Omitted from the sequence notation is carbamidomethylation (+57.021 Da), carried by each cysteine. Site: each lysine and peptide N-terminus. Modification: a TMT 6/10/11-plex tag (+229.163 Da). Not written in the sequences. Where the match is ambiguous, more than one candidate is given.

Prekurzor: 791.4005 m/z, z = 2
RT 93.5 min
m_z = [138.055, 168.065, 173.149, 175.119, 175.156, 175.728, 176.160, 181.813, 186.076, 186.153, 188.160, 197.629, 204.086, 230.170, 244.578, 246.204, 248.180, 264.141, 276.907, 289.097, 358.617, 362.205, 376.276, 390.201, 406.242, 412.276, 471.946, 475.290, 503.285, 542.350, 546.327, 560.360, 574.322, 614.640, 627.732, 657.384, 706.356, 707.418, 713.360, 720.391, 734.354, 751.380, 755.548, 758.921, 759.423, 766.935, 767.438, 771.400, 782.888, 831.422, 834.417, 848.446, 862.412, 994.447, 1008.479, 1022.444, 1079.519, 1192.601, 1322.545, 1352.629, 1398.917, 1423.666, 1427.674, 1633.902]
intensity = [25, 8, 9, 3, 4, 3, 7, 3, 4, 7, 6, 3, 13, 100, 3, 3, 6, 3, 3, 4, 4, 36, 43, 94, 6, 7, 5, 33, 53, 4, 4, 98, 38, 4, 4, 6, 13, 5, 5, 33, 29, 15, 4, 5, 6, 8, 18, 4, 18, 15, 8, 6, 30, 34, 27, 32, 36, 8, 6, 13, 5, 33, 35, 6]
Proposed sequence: CIACQCPSK
Chance of being right: 99%
Modifications: only the fixed ones
Molecular formula: C59[13C]8H114N16[15N]2O19S3
Theoretical neutral mass: 1580.7879 Da
Error: -0.9 ppm
Matched intensity: 72%
Cleavages seen: 7 of 8
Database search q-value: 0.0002
Protein: E3 SUMO-protein ligase RanBP2 (RANBP2, P49792)
Order not fixed by the main ion series: P7-S8
Peak annotations: cleaved tag = 230.170 | y3 = 560.360 | b1 = 390.201 | b2 = 503.285 | y1 = 376.276 | b3 = 574.322 | y7 = 1079.519 | a1 = 362.205 | a6 = 994.447 | a2 = 475.290 | y4 = 720.391 | b6 = 1022.444 | b5 = 862.412 | b4 = 734.354 | y6 = 1008.479 | parent-NH3^2 = 782.888 | y5-NH3 = 831.422 | a4 = 706.356 | y8 = 1192.601 | a5 = 834.417 | y5 = 848.446 | a3 = 546.327 | int(CQ) = 289.097 | y3-H2O = 542.350

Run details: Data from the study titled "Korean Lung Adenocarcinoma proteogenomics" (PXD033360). The sample was sourced from Homo sapiens. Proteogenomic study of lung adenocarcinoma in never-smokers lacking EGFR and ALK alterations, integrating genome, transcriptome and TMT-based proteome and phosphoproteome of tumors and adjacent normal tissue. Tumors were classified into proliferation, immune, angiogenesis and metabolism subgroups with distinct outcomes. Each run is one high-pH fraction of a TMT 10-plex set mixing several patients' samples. Sample conditions: material: lung tissue; clinical group: never-smoker lung adenocarcinoma without EGFR or ALK alteration; extract: tryptic peptides, high-pH reversed-phase fraction, global proteome; fraction: 3. Enzyme: trypsin. Instrument: Q Exactive (fragmentation by HCD).